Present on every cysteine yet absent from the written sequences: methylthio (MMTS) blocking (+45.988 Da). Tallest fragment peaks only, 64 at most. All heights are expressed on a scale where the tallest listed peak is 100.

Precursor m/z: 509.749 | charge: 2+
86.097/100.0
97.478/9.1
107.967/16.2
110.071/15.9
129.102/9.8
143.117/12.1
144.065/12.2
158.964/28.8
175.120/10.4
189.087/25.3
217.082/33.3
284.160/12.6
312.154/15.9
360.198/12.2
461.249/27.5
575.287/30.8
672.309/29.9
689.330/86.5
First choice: DTINNTANR
How sure: 0.99
Not ruled out: none in contention
Monoisotopic mass: 1017.4839 Da; Explained intensity: 76%; Backbone bonds with an ion: 6 of 8; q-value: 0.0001; Protein match: EH domain-containing and endocytosis protein 1 (EDE1, P34216); Location: 1035-1043; Taxon: Saccharomyces cerevisiae
Peaks accounted for: imm. L/I 86.097 | y1 175.120 | a2 189.087 | b2 217.082 | b3-H2O 312.154 | y3 360.198 | y4 461.249 | y5 575.287 | y6-NH3 672.309 | y6 689.330

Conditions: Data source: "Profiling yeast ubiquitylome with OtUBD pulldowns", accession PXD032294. The sample was prepared from Saccharomyces cerevisiae. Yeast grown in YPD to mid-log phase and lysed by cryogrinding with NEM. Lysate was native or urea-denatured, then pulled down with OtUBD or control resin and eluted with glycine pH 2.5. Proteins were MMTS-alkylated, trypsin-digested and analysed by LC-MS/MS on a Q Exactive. Conditions of this sample: material: whole cell lysate, affinity pulldown eluate; medium: YPD; time: mid-exponential phase. Proteins were cut into peptides with trypsin. Data acquired on Q Exactive.